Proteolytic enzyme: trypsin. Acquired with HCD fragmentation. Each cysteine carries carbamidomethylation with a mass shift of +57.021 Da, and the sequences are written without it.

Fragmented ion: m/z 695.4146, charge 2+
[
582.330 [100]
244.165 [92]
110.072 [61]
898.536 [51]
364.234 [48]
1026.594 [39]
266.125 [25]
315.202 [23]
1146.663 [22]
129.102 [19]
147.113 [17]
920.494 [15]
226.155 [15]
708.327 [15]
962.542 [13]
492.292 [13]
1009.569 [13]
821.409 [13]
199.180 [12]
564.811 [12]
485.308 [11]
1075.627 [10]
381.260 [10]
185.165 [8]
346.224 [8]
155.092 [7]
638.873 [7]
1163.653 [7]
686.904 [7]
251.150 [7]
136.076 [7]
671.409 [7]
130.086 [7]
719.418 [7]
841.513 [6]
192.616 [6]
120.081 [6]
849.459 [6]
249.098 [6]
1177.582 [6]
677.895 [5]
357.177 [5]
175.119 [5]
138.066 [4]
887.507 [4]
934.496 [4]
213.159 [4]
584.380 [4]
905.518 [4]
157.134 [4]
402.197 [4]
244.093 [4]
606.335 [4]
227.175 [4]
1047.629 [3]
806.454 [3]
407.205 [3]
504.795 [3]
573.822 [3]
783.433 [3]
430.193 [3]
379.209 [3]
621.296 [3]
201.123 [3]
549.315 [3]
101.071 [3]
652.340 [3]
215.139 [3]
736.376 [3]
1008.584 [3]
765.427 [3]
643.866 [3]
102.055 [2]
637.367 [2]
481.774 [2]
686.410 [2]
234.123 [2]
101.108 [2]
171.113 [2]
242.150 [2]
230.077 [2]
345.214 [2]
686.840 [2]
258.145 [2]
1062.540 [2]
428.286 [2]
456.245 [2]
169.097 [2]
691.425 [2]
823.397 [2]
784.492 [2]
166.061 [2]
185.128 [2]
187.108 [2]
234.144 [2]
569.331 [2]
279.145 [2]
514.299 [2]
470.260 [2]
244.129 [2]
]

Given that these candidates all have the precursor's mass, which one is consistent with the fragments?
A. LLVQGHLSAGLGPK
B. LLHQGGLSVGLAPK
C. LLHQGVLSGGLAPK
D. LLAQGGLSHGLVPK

B, sequence LLHQGGLSVGLAPK. Ion types: b and y; matched: 7 for A, 26 for B, 20 for C and 8 for D.

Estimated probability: 99%
Fragment ions: 101.071 immonium Q, 101.108 immonium K, 110.072 immonium H, 129.102 y1-H2O, 130.086 y1-NH3, 147.113 y1, 157.134 internal LA-CO, 169.097 internal AP, 171.113 internal GL, 185.128 internal LA, 187.108 internal SV, 199.180 a2, 201.123 internal LS, 226.155 y2-H2O, 227.175 b2, 242.150 internal GLA, 244.129 internal SVG, 244.165 y2, 251.150 internal LH, 258.145 internal GLS, 266.125 internal HQ, 315.202 y3, 346.224 b3-H2O, 364.234 b3, 379.209 internal LHQ, 428.286 y4, 481.774 b10++, 485.308 y5, 492.292 b4, 504.795 y11-H2O++, 549.315 b5, 573.822 y12-NH3++, 582.330 y12++, 584.380 y6, 606.335 b6, 638.873 y13++, 671.409 y7, 686.410 parent-H2O++, 686.904 parent-NH3++, 691.425 a7, 719.418 b7, 784.492 y8, 806.454 b8, 841.513 y9, 887.507 b9-H2O, 898.536 y10, 905.518 b9, 962.542 b10, 1008.584 y11-H2O, 1009.569 y11-NH3, 1026.594 y11, 1047.629 a11, 1075.627 b11, 1146.663 b12, 1163.653 y12